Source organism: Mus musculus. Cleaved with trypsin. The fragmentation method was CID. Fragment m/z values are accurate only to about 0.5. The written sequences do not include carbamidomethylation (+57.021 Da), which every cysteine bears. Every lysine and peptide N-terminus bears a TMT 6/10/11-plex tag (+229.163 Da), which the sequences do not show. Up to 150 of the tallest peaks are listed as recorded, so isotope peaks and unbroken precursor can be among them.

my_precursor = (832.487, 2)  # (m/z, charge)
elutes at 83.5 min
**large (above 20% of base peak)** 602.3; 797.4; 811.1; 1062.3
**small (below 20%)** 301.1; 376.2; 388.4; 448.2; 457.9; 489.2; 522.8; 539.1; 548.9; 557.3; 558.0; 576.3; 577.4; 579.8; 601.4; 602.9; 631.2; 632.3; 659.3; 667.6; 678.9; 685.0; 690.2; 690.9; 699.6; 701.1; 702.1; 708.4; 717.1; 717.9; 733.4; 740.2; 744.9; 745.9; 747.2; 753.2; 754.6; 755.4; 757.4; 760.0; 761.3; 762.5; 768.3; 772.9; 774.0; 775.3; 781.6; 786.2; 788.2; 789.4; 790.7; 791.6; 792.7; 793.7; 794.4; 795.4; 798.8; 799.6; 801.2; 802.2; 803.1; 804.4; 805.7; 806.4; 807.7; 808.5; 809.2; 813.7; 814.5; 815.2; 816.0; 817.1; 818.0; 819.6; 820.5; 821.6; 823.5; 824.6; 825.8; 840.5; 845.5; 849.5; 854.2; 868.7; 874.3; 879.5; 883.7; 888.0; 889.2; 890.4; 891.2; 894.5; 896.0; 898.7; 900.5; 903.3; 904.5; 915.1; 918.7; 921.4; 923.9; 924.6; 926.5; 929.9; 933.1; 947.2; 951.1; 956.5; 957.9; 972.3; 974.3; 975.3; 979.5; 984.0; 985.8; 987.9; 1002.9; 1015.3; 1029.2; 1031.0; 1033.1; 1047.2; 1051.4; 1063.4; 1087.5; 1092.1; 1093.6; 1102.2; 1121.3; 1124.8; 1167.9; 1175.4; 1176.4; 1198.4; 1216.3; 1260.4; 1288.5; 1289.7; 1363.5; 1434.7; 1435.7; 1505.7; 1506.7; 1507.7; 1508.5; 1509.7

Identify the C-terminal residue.
That is lysine (K).

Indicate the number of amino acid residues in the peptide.
Number of residues: 11.

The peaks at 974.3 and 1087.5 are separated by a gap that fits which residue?
Taking the difference yields 113.2, in agreement with leucine or isoleucine (L/I), residue mass 113.1.

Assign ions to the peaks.
376.2 y(1) +K, 489.2 y(2) +L, 602.3 y(3) +L, 903.3 y(6) +EGD, 974.3 y(7) +A, 1087.5 y(8) +L, 1363.5 y(10) +FE, 301.1 b(1) +A, 690.2 b(4) +FEL, 761.3 b(5) +A, 890.4 b(6) +E, 1062.3 b(8) +GD, 1175.4 b(9) +L, 1288.5 b(10) +L, 823.5 prec-H2O(2+), 891.2 b(6) 13C, 904.5 y(6) 13C, 975.3 y(7) 13C, 1063.4 b(8) 13C, 1176.4 b(9) 13C, 1289.7 b(10) 13C

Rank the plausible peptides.
AFELAEGDLLK [confident, 99%]